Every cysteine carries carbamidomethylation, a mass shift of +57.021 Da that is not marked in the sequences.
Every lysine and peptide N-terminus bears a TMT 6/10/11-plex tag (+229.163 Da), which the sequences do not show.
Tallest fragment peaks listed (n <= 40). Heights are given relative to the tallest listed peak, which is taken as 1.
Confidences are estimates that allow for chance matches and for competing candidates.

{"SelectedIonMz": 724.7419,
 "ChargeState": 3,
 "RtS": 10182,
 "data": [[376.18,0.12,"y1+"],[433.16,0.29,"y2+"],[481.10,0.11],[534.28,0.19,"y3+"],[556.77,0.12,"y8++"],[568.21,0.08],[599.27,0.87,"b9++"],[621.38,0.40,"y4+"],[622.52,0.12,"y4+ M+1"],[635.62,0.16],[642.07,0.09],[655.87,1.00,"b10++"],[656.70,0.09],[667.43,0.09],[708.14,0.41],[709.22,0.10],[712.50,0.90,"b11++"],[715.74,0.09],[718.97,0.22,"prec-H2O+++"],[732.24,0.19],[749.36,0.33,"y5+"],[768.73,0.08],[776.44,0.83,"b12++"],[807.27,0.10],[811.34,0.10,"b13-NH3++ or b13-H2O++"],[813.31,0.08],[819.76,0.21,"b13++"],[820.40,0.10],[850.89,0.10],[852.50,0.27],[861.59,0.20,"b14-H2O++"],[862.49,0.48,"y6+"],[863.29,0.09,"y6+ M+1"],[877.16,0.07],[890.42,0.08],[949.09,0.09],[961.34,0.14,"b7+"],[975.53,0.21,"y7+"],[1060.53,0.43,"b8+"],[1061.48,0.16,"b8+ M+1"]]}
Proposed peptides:
1. EEMASALVHILQSTGK (confidence 0.99)
Elemental formula: C89[13C]8H164N22[15N]2O29S; Monoisotopic mass: 2171.2026 Da; Intensity explained: 76%; Backbone bonds with an ion: 9 of 15; Source protein: Disabled homolog 2-interacting protein (DAB2IP, Q5VWQ8); Position in protein: 373-388; Taxon: Homo sapiens; Neutral mass: 2171.204 Da; Order taken from the database: E1-L7

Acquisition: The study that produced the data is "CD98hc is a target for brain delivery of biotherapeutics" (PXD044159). The sample analysed here came from Homo sapiens. The enzyme used for digestion was trypsin. Peptides were fragmented with CID and the spectra were recorded on Orbitrap Fusion. Fragment tolerance: 0.5 m/z.